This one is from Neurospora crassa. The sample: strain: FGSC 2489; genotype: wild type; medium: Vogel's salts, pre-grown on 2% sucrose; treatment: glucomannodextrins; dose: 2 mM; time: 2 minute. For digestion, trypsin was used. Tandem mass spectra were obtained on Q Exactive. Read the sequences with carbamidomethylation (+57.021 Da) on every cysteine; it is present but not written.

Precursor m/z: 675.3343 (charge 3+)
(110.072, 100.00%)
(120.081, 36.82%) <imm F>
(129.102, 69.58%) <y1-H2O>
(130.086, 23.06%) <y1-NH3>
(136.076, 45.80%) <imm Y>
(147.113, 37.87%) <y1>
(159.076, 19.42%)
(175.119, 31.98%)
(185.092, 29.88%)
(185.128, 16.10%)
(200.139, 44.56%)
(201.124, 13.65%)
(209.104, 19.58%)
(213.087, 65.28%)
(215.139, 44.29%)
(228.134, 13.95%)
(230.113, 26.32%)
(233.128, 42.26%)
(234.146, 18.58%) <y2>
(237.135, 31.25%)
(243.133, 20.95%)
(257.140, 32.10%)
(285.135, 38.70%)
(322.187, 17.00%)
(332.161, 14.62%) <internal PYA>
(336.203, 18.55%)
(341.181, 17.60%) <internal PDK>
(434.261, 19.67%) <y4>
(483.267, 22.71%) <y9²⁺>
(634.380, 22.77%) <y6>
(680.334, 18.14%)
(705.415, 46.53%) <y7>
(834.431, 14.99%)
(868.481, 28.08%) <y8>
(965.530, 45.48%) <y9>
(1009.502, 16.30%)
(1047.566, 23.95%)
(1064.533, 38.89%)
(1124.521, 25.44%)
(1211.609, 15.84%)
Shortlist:
1) NPDKFSGTPDPYASLSLSK - 0.90
Modifications: none; Elemental formula: C90H138N22O31; Theoretical neutral mass: 2022.9898 Da; Backbone bonds with an ion: 7 of 18; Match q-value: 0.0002; Protein: Transmembrane protein (NCU03263, Q7SEG5); Location: 463-481; Species: Neurospora crassa; Precursor neutral mass: 2022.981 Da